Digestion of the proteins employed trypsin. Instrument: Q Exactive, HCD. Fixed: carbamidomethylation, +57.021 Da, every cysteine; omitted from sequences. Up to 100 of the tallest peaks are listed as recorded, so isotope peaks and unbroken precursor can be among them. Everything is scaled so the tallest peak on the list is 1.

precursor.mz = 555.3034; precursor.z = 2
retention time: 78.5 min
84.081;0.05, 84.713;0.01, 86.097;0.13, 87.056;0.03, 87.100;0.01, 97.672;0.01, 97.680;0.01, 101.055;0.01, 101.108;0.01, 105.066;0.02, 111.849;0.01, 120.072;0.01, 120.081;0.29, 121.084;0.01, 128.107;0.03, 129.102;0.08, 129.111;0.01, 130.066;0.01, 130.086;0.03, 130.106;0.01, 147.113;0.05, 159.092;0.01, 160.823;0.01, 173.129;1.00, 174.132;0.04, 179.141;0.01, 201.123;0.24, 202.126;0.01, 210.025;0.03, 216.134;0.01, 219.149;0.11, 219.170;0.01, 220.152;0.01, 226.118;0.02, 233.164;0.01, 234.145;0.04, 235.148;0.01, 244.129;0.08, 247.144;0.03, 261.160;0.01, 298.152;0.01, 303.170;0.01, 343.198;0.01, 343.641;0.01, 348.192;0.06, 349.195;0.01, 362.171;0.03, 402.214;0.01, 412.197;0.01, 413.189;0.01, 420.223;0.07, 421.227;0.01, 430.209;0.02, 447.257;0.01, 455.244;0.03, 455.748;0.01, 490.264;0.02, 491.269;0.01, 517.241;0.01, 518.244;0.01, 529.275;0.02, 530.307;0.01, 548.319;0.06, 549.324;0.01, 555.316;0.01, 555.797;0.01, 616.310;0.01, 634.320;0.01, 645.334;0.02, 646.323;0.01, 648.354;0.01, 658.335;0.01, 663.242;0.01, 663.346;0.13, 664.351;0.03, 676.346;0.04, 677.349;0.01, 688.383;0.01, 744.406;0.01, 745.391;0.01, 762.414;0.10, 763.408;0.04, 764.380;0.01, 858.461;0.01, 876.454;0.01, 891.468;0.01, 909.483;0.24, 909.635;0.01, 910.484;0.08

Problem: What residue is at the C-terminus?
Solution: K, that is, lysine.

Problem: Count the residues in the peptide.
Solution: Residue count: 9.

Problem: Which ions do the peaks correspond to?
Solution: immonium K-NH3 84.081, immonium L/I 86.097, immonium L/I 13C 87.100, immonium K 101.108, immonium F 120.081, immonium F 13C 121.084, y1-H2O 129.102, y1-NH3 130.086, y1 147.113, immonium W 159.092, a2 173.129, a2 13C 174.132, b2 201.123, b2 13C 202.126, y2-H2O 216.134, internal-FV-CO 219.149, internal-FV-CO 13C 220.152, internal-IF-CO 233.164, y2 234.145, y2 13C 235.148, internal-DK 244.129, internal-FV 247.144, internal-IF 261.160, internal-VDK 343.198, b3 348.192, b3 13C 349.195, internal-FVD 362.171, y3-H2O 402.214, y3 420.223, y3 13C 421.227, internal-DKW 430.209, b4 447.257, y7++ 455.244, y7++ 13C 455.748, internal-FVDK 490.264, internal-FVDK 13C 491.269, internal-DKWS 517.241, internal-DKWS 13C 518.244, internal-VDKW 529.275, y4-H2O 530.307, y4 548.319, y4 13C 549.324, y5-H2O 645.334, y5-NH3 646.323, y5 663.346, y5 13C 664.351, y6-H2O 744.406, y6-NH3 745.391, y6 762.414, b7 876.454, y7-H2O 891.468, y7 909.483, y7 13C 910.484

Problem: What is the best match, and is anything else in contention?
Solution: SIFVDKWSK (confident)

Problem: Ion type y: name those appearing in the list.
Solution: y1, y2, y3, y4, y5, y6 and y7.

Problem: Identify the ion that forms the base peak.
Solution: The peak at m/z 173.129 is the ion a2, which here means the first 2 residues (SI), charge 1+, minus CO.

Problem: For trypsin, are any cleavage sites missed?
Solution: Missed cleavage count: 1; located after K6.